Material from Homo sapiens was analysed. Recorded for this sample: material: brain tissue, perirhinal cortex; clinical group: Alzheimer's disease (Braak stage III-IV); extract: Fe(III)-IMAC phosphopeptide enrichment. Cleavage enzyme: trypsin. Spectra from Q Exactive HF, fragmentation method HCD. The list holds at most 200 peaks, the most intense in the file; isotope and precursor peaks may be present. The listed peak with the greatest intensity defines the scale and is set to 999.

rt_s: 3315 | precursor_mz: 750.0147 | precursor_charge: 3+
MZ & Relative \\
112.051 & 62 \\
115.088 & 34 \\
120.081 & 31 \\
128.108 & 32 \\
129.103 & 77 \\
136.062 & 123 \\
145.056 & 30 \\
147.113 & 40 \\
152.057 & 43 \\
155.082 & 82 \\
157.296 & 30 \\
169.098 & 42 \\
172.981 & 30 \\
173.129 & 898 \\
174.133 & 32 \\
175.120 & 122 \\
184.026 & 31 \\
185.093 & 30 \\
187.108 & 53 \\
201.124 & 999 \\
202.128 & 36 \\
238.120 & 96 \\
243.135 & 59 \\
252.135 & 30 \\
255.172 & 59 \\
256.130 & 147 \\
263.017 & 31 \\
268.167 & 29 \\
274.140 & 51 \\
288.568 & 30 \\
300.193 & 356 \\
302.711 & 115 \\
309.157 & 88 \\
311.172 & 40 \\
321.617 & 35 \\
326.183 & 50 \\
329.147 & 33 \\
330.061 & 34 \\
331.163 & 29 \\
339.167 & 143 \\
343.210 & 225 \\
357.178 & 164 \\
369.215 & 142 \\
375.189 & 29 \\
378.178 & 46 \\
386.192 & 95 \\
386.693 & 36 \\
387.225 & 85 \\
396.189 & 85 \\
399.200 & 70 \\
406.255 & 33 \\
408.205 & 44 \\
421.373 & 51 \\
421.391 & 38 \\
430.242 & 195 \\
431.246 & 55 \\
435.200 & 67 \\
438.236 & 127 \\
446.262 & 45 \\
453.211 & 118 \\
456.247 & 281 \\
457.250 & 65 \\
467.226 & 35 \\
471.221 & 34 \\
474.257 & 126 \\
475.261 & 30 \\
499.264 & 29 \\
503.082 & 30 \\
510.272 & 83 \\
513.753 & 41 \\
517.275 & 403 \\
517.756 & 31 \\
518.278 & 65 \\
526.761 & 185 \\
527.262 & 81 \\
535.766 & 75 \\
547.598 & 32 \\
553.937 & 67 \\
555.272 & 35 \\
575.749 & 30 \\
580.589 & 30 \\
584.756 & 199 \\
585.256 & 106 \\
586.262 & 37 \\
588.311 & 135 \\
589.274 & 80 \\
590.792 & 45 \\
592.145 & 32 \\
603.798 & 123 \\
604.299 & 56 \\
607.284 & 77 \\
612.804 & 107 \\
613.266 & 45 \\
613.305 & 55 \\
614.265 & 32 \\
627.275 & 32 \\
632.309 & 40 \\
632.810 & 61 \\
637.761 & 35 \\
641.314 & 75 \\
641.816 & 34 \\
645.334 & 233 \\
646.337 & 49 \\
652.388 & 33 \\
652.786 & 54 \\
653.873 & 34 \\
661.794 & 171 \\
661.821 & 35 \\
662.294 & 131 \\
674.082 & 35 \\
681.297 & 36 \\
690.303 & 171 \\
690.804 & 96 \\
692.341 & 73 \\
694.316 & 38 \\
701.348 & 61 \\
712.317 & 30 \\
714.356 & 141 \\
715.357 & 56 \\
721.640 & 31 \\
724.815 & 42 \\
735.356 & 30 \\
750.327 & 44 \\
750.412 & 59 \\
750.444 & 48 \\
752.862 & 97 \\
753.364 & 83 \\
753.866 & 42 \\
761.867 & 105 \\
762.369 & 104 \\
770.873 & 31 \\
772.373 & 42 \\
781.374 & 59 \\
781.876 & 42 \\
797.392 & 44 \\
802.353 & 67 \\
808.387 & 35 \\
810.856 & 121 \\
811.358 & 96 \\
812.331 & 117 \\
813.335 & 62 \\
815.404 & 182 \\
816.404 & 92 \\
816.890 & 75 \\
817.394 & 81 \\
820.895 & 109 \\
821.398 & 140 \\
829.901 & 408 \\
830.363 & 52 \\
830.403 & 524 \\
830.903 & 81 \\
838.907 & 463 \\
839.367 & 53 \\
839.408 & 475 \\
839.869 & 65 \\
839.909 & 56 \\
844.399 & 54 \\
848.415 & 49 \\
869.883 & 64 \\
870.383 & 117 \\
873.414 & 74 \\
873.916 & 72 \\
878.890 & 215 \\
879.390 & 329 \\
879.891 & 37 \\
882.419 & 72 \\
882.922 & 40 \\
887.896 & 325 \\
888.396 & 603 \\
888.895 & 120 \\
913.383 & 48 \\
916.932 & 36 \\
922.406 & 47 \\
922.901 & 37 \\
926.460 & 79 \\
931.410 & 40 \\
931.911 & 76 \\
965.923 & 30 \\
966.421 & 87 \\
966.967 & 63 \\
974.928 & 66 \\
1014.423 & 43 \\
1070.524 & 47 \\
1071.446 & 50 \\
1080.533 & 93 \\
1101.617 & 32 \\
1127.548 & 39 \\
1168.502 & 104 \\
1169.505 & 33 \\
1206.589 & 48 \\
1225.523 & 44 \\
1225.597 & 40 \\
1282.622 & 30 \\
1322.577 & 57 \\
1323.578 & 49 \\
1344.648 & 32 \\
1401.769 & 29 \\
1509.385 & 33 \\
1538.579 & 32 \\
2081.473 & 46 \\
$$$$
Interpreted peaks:
155.082: int(PG)
169.098: int(PA)
173.129: a2
174.133: a2 isotope
175.120: y1
185.093: int(SP)
187.108: int(VS)
201.124: b2
202.128: b2 isotope
238.120: int(PGT-H2O)
252.135: int(PGP)
256.130: int(PGT)
274.140: int(VSS)
300.193: b3
309.157: int(PGPG)
326.183: y3-NH3
329.147: int(SSPG)
339.167: int(SPGP)
343.210: y3
357.178: int(PGTT)
369.215: b4-H2O
387.225: b4
396.189: int(PGPGS)
408.205: y9-H3PO4++
430.242: y4
431.246: y4 isotope
446.262: a5
453.211: int(PGPGSG)
456.247: b5-H2O
457.250: b5-H2O isotope
474.257: b5
475.261: b5 isotope
499.264: y5-H2O
517.275: y5
518.278: y5 isotope
535.766: y12-H3PO4++
575.749: y12-H2O++
584.756: y12++
585.256: y12++ isotope
588.311: y6
612.804: y14-H3PO4++
613.266: y13++
613.305: y14-H3PO4++ isotope
641.314: y15-H3PO4++
641.816: y15-H3PO4++ isotope
645.334: y7
646.337: y7 isotope
652.786: y14-H2O++
661.794: y14++
662.294: y14++ isotope
681.297: y15-H2O++
690.303: y15++
690.804: y15++ isotope
714.356: y8-H3PO4
715.357: y8-H3PO4 isotope
724.815: y16-H2O++
761.867: y18-H3PO4++
762.369: y18-H3PO4++ isotope
810.856: y18++
811.358: y18++ isotope
812.331: y8
813.335: y8 isotope
815.404: y9-H3PO4
816.404: y9-H3PO4 isotope
830.363: y19-H2O++
838.907: y20-H3PO4++
839.367: y19++
839.408: y20-H3PO4++ isotope
839.869: y19++ isotope
839.909: y20-H3PO4++ 2nd isotope
878.890: y20-H2O++
879.390: y20-H2O++ isotope
879.891: y20-H2O++ 2nd isotope
882.419: y21-H3PO4++
882.922: y21-H3PO4++ isotope
887.896: y20++
888.396: y20++ isotope
888.895: y20++ 2nd isotope
913.383: y9
922.406: y21-H2O++
922.901: y21-H2O++ isotope
926.460: b11
931.410: y21++
931.911: y21++ isotope
965.923: y22-H2O++
966.421: y22-NH3++
974.928: y22++
1014.423: y10
1070.524: y12-H3PO4
1071.446: y11
1080.533: b13
1127.548: y13-H3PO4
1168.502: y12
1169.505: y12 isotope
1225.523: y13
1322.577: y14
1323.578: y14 isotope
Candidate sequences: {"TVVSSPGPGSGPGPGTTS[Phospho]GASSPAR": 0.99}
Molecular formula: C89H147N28O38P; Mass error: +2.4 ppm; Intensity explained: 66%; Bond coverage: 20 of 24; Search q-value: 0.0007; Residues the ladder does not order: T1-V2, P8-S10, P23-A24